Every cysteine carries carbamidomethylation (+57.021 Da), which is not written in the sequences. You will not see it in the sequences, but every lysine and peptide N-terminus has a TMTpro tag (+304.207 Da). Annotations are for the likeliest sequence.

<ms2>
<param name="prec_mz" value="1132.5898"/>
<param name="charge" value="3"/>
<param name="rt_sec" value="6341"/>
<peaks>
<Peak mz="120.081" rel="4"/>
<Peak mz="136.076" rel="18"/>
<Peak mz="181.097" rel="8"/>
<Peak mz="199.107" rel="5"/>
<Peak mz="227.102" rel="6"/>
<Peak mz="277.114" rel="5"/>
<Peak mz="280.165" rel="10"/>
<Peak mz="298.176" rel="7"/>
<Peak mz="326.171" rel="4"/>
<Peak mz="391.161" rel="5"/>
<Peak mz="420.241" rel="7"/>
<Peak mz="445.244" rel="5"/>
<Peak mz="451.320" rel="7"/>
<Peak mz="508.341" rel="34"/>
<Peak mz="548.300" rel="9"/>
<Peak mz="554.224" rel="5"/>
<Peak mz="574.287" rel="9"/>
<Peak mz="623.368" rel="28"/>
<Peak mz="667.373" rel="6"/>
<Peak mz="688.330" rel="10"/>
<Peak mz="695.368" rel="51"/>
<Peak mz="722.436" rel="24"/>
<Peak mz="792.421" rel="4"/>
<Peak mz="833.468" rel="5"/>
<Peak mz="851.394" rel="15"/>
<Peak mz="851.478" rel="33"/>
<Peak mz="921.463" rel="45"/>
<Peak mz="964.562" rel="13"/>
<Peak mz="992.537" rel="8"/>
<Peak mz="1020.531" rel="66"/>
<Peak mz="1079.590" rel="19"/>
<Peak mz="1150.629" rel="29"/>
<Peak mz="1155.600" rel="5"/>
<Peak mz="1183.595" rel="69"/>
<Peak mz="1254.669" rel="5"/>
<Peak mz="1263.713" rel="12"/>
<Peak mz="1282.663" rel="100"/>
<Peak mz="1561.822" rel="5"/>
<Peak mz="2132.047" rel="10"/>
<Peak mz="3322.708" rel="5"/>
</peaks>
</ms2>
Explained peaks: 451.320 is y1, 508.341 is y2, 623.368 is y3, 722.436 is y4, 851.478 is y5, 964.562 is y6, 1079.590 is y7, 1150.629 is y8, 1263.713 is y9, 420.241 is b1, 548.300 is b2, 695.368 is b3, 792.421 is b4, 921.463 is b5, 1020.531 is b6, 1183.595 is b7, 1282.663 is b8, 833.468 is y5-H2O, 1561.822 is b11-H2O, 667.373 is a3, 992.537 is a6, 1155.600 is a7, 1254.669 is a8, 181.097 is PT-H2O internal, 199.107 is PT internal, 227.102 is PE internal, 280.165 is VPT-H2O internal, 298.176 is VPT internal, 326.171 is PEV internal, 391.161 is FEN internal, 445.244 is PTVF internal, 554.224 is FENY internal, 574.287 is PTVFE internal, 688.330 is PTVFEN internal, 120.081 is imm. F, 136.076 is imm. Y
Leading candidate: DQFPEVYVPTVFENYIADIEVDGK
Chance of being right: 99%
Modified residues: only the fixed ones
Mass error: +0.2 ppm
Bond coverage: 17 of 23
Organism: Rattus norvegicus
Neutral mass: 3394.748 Da
Residues the ladder does not order: P9-Y15

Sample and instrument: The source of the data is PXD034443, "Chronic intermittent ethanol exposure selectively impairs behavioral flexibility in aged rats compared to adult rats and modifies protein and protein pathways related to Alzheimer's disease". The sample under study is from Rattus norvegicus. Experimental condition: material: hippocampus; time: young adult (8 weeks old at start); tmt mix: ethanol gavage and water gavage rats; fraction: 22. Enzyme used for proteolysis: trypsin. MS instrument: Q Exactive HF.